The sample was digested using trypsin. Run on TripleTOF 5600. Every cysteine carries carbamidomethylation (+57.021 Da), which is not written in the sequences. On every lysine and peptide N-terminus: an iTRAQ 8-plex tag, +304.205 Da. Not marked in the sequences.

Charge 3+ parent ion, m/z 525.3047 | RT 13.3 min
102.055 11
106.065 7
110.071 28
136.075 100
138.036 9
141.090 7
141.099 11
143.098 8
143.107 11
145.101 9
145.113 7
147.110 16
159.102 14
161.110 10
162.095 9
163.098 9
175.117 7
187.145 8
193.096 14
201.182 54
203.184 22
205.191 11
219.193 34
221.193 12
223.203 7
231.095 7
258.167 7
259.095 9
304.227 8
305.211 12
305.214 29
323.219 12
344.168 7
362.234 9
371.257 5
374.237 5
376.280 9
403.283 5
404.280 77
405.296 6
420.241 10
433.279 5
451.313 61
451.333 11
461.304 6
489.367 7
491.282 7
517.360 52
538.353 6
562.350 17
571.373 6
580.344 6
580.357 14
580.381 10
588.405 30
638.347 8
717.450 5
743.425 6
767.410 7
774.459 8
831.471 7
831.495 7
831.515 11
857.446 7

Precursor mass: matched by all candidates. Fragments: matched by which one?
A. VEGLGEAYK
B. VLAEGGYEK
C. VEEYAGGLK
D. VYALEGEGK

B fits best. Matched b and y fragment ions: 2 for A, 9 for B, 2 for C and 2 for D.

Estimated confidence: 99%
Assignments:
imm(E)	102.055
imm(Y)	136.075
tag ion	305.211
a1	376.280
b1	404.280
y1	451.313
a2	489.367
b2	517.360
y2-H2O	562.350
y2	580.357
b3	588.405
b4	717.450
y3	743.425
b5	774.459
b6	831.495